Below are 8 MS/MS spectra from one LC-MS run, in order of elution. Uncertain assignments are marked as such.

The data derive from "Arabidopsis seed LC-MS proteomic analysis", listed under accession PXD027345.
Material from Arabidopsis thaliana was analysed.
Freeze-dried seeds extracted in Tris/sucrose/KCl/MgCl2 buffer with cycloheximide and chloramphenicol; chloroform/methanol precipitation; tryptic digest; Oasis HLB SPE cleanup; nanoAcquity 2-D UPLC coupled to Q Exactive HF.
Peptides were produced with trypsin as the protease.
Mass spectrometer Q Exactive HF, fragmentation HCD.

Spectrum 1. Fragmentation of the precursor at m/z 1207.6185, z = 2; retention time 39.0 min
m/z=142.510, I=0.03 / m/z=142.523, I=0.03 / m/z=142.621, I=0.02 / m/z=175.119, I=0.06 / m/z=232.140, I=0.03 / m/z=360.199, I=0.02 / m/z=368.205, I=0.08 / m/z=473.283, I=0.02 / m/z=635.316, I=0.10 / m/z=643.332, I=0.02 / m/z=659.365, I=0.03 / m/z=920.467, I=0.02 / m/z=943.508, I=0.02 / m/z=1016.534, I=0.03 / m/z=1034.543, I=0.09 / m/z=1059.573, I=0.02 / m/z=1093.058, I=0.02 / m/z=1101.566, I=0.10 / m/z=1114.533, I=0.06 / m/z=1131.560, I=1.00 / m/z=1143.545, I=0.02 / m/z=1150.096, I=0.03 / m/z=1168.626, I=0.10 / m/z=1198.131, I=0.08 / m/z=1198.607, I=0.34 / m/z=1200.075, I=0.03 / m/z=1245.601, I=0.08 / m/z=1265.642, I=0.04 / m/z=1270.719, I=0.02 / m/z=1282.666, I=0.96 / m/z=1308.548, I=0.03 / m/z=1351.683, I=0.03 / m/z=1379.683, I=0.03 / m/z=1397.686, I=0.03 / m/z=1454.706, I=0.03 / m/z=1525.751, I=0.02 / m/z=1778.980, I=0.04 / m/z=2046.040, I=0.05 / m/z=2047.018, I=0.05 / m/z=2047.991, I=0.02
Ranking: {"NPRPFYLAGNN[Deamidated]PQGQVWLQGR picked at isotope +1": "90%"}
Mods: deamidation on N11
Molecular formula: C109H161N33O30
Peaks accounted for: 175.12 = y1; 232.14 = y2; 360.20 = y3; 368.21 = b3; 473.28 = y4; 659.37 = y5; 943.51 = y8; 1016.53 = b9; 1093.06 = y19-17^2; 1101.57 = y19^2; 1150.10 = y20^2; 1168.63 = y10; 1198.61 = parent-17^2; 1245.60 = b11; 1397.69 = y12; 1454.71 = y13; 1525.75 = y14; 2046.04 = y18

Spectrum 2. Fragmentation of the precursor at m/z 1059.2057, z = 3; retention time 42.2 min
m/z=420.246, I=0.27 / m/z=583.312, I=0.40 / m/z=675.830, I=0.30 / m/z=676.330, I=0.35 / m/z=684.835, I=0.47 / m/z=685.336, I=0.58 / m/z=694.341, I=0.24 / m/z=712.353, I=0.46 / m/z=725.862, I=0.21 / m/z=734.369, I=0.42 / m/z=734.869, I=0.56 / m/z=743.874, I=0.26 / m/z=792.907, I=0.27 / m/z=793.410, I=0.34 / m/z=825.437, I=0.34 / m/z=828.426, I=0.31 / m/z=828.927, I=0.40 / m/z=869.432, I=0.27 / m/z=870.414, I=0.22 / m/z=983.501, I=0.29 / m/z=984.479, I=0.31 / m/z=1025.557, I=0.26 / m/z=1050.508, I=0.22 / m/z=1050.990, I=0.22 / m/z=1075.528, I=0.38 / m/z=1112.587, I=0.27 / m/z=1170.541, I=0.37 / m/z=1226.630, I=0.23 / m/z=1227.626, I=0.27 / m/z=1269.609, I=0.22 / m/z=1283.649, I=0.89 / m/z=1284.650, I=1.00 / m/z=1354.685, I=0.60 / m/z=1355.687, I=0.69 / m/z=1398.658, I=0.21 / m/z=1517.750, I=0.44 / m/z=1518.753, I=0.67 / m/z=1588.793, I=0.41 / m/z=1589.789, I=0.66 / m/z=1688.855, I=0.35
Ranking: {"HMKEGSSIINTTSVVAYAGNSSLLEYTATK picked at isotope +3": "85%"}
Mods: none
Molecular formula: C137H222N36O48S
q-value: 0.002
Peaks accounted for: 420.25 = y4; 583.31 = y5; 684.84 = b13-18^2; 685.34 = b13-18^2+i; 694.34 = y6-18; 712.35 = y6; 734.37 = b14-18^2; 734.87 = b14-18^2+i; 792.91 = b15^2; 793.41 = b15^2+i; 825.44 = y7; 828.43 = b16^2; 828.93 = b16^2+i; 870.41 = b8; 983.50 = b9; 1025.56 = y9; 1112.59 = y10; 1226.63 = y11; 1227.63 = y11+i; 1283.65 = y12; 1284.65 = y12+i; 1354.69 = y13; 1355.69 = y13+i; 1517.75 = y14; 1518.75 = y14+i; 1588.79 = y15; 1589.79 = y15+i

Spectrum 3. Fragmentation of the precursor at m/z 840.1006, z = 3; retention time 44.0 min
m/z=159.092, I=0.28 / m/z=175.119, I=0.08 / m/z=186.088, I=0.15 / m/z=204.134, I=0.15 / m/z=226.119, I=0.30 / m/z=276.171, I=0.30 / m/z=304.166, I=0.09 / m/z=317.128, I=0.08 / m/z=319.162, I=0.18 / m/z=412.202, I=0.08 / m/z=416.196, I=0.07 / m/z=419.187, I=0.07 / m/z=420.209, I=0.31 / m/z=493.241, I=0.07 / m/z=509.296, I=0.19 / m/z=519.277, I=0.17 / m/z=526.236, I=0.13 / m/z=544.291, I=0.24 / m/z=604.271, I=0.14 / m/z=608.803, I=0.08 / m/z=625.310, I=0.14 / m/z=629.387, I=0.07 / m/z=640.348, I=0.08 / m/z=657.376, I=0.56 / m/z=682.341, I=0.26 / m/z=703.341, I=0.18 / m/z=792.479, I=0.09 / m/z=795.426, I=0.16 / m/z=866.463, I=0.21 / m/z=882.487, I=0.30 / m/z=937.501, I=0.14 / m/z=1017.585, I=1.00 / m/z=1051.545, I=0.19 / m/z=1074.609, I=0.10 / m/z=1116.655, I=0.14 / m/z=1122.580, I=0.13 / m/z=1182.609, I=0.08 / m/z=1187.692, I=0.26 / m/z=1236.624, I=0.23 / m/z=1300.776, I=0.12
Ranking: {"KNAMVLPQWNVNANAALYVTN[Deamidated]GK picked at isotope +1": "80%", "KNAMVLPQWNVN[Deamidated]ANAALYVTN[Deamidated]GK": "5%"}
Species: Arabidopsis thaliana
Peaks accounted for (top candidate): 159.09 = W immonium; 186.09 = NA internal; 204.13 = y2; 226.12 = b2-17; 317.13 = NAM internal; 319.16 = y3; 412.20 = PQW internal; 416.20 = NAMV internal; 420.21 = y4; 519.28 = y5; 544.29 = b5; 625.31 = PQWNV internal; 640.35 = b6-17; 657.38 = b6; 682.34 = y6; 795.43 = y7; 866.46 = y8; 882.49 = b8; 937.50 = y9; 1051.55 = y10; 1122.58 = y11; 1182.61 = b10; 1236.62 = y12

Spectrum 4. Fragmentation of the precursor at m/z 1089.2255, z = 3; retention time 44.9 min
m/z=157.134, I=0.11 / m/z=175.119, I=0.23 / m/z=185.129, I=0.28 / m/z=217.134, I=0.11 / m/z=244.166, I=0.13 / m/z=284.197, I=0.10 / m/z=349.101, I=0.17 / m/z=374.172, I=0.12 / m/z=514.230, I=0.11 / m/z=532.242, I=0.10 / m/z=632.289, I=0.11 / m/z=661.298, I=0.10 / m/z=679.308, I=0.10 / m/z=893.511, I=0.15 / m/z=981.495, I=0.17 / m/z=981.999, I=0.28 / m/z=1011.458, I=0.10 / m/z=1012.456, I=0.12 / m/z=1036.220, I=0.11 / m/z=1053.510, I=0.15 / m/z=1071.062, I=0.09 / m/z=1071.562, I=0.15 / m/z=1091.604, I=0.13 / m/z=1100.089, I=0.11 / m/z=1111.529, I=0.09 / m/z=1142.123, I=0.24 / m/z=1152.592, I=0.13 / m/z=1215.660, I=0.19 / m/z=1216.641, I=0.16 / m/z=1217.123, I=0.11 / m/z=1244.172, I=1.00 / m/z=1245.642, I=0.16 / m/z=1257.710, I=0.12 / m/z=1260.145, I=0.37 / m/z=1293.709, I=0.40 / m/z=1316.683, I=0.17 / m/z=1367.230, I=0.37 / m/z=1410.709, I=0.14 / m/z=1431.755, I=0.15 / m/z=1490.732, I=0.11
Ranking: {"IAVC[Carbamidomethyl]GMISQYNLENQEGVHNLSNIIYKR picked at isotope +2": "90%"}
Mods: carbamidomethylation on C4
Molecular formula: C141H227N41O44S2
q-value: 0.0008
Peaks accounted for: 157.13 = a2; 175.12 = y1; 185.13 = b2; 284.20 = b3; 349.10 = C[Carbamidomethyl]GM internal; 632.29 = b6; 893.51 = y7; 1071.06 = y18^2; 1071.56 = y18^2+i; 1152.59 = y19^2; 1257.71 = y10; 1260.15 = y21^2; 1316.68 = y22^2; 1410.71 = y24^2; 1490.73 = y25^2

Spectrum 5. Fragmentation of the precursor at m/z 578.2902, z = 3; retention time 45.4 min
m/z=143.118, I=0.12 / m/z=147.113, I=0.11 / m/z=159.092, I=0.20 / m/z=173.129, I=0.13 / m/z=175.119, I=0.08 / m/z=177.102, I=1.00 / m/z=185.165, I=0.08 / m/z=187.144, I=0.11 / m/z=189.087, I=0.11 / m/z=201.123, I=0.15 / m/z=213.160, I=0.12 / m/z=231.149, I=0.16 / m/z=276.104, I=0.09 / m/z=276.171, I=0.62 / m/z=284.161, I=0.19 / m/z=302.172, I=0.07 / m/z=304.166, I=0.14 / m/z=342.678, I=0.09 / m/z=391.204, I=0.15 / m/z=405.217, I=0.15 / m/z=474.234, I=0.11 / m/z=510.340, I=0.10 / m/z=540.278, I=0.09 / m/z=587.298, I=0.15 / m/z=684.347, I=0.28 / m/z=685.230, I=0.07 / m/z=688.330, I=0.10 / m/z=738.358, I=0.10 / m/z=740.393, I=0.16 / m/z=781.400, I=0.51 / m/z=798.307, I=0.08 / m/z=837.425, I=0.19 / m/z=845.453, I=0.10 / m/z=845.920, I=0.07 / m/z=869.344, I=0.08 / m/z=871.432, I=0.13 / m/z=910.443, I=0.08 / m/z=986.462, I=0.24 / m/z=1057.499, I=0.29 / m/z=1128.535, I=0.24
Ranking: {"[Carbamidomethyl]-FVTSLAADMDDHILK": "70%"}
Peaks accounted for: 147.11 = y1; 173.13 = VT-28 internal; 177.10 = a1; 187.14 = y3^2; 189.09 = TS internal; 201.12 = VT internal; 276.17 = a2; 284.16 = TSL-18 internal; 302.17 = TSL internal; 304.17 = b2; 405.22 = b3; 474.23 = b4-18; 510.34 = y4; 740.39 = y6; 871.43 = y7; 986.46 = y8; 1057.50 = y9; 1128.54 = y10

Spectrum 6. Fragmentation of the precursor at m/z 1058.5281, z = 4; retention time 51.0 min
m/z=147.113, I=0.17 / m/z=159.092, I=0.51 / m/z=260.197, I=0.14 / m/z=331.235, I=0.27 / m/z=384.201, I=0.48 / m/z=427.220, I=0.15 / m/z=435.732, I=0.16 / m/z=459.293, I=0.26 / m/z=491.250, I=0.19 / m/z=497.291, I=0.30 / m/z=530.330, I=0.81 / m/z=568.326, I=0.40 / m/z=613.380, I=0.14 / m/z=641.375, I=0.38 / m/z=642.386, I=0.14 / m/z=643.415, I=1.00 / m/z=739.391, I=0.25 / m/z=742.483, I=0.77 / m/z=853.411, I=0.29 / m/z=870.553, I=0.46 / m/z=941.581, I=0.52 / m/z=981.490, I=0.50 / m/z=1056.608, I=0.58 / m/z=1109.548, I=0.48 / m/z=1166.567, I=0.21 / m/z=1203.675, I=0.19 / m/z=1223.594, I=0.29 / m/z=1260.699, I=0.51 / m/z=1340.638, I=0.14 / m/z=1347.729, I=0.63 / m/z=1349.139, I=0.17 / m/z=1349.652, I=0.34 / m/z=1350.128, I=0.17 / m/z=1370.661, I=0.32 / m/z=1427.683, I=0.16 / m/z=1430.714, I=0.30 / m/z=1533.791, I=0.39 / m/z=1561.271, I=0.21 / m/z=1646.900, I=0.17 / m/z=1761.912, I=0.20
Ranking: {"VFHLAGNNQQGGFGGSQQQQEQKN[Deamidated]LWSGFDAQVIAQALK picked at isotope +1": "70%", "VFHLAGNNQQGGFGGSQQQQ[Deamidated]EQKNLWSGFDAQVIAQALK picked at isotope +1": "15%"}
Peaks accounted for (top candidate): 147.11 = y1; 159.09 = W immonium; 260.20 = y2; 331.24 = y3; 384.20 = b3; 427.22 = b8^2; 459.29 = y4; 491.25 = b9^2; 497.29 = b4; 530.33 = y5; 568.33 = b5; 643.42 = y6; 739.39 = b7; 742.48 = y7; 941.58 = y9; 981.49 = b9; 1056.61 = y10; 1109.55 = b10; 1166.57 = b11; 1203.68 = y11; 1223.59 = b12; 1260.70 = y12; 1340.64 = b25-17^2; 1347.73 = y13; 1349.14 = b25^2; 1349.65 = b25^2+i; 1370.66 = b13; 1427.68 = b14; 1430.71 = y26^2; 1561.27 = y29^2; 1646.90 = y15; 1761.91 = y16

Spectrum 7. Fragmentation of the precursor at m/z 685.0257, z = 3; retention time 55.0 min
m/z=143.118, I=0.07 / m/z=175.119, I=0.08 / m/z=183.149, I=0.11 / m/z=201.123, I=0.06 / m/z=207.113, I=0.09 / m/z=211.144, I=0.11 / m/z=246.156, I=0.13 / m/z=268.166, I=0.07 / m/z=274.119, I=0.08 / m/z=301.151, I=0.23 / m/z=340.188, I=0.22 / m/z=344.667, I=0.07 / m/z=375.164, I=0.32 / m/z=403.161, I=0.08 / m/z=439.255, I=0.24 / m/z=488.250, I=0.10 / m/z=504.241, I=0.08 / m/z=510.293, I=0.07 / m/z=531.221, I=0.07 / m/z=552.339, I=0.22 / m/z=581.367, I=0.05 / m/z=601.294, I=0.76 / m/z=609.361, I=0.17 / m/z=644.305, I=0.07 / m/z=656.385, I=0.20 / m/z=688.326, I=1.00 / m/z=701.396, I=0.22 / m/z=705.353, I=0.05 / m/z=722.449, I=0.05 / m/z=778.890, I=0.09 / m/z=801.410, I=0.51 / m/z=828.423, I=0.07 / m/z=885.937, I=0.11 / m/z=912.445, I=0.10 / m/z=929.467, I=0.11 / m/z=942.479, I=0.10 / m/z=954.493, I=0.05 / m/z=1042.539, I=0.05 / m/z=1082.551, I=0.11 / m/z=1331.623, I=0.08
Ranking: {"GLPLEVITN[Ammonia-loss]GFQISPEEAR": "70%"}
Peaks accounted for: 143.12 = a2; 175.12 = y1; 183.15 = LP-28 internal; 201.12 = IS internal; 211.14 = LP internal; 246.16 = y2; 268.17 = b3; 301.15 = y5^2; 340.19 = PLE internal; 344.67 = y6^2; 403.16 = TN[Ammonia-loss]GF internal; 439.26 = PLEV internal; 504.24 = y4; 510.29 = b5; 552.34 = PLEVI internal; 581.37 = a6; 601.29 = y5; 609.36 = b6; 688.33 = y6; 722.45 = b7; 801.41 = y7; 912.45 = y8-17; 929.47 = y8; 1331.62 = y12

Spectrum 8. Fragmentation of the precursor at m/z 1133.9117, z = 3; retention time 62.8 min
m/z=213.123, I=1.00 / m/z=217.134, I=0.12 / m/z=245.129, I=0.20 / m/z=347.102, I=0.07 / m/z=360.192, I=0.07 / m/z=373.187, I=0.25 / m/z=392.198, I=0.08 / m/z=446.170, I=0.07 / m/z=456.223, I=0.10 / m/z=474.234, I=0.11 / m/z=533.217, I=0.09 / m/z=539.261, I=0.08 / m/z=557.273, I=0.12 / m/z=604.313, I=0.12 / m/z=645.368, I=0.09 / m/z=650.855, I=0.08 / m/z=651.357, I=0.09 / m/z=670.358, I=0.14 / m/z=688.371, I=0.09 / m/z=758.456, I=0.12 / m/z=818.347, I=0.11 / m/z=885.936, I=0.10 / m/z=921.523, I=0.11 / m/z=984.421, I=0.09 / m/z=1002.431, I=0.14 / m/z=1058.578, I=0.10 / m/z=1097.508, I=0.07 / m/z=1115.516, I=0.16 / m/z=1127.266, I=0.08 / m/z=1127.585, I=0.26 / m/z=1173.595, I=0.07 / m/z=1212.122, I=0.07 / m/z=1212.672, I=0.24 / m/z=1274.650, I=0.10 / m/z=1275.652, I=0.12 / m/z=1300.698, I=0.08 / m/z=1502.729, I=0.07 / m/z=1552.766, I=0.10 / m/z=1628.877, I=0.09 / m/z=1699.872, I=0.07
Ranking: {"SLYTQVRPNAVALVDAFN[Deamidated]YTDHYLNSVLGR picked at isotope +2": "90%"}
Mods: deamidation on N18
Molecular formula: C153H233N41O47
Peaks accounted for: 645.37 = y6; 650.86 = b12^2; 651.36 = b12^2+i; 758.46 = y7; 885.94 = y15^2; 921.52 = y8; 1058.58 = y9; 1127.59 = parent-17^3; 1173.60 = y10; 1274.65 = y11; 1275.65 = y23^2; 1300.70 = b12; 1552.77 = y13